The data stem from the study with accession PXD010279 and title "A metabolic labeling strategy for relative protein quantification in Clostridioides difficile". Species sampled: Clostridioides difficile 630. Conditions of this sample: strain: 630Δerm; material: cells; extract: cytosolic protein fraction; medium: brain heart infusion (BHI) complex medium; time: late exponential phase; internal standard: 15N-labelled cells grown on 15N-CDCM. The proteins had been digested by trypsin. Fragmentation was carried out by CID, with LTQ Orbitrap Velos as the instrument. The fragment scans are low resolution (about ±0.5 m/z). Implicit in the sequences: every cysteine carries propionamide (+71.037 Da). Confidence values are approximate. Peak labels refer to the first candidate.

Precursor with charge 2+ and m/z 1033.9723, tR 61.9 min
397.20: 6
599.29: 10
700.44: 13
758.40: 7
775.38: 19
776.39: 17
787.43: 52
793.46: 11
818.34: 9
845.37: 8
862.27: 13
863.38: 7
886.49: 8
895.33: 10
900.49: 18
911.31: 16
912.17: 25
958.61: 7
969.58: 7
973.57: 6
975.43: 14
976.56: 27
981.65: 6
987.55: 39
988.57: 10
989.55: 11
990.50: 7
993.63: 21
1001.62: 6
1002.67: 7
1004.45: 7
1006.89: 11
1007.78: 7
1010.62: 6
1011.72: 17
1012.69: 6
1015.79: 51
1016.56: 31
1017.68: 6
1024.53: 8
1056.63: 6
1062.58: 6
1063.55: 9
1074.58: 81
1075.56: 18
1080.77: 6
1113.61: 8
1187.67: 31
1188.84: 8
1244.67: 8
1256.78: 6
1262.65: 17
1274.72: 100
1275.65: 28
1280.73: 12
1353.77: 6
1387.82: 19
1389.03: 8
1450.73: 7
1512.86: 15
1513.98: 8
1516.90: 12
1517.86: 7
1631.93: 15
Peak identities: 397.20 -> y3 +YSK; 599.29 -> y5 +SD; 700.44 -> y6 +T; 787.43 -> y7 +S; 900.49 -> y8 +L; 987.55 -> y9 +S; 1074.58 -> y10 +S; 1187.67 -> y11 +L; 1274.72 -> y12 +S; 1387.82 -> y13 +I; 1516.90 -> y14 +E; 1631.93 -> y15 +D; 793.46 -> b7; 993.63 -> b9 +SL; 1080.77 -> b10 +S; 1280.73 -> b12 +SL; 969.58 -> y9-H2O; 1056.63 -> y10-H2O; 1256.78 -> y12-H2O; 775.38 -> b7-H2O; 976.56 -> b9-NH3; 1062.58 -> b10-H2O; 1063.55 -> b10-NH3; 1262.65 -> b12-H2O; 1450.73 -> b14-H2O; 988.57 -> y9 isotope; 1075.56 -> y10 isotope; 1188.84 -> y11 isotope; 1275.65 -> y12 isotope; 1517.86 -> y14 isotope
Best candidate: NTGYDEISLSSLSTSDYSK
Probability correct: 0.99
Calculated mass: 2065.9328 Da
Share of listed intensity explained: 62%
Cleavages seen: 12 of 18
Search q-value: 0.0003
Taxon: Clostridioides difficile
Residues the ladder does not order: N1-Y4, S15-D16, Y17-K19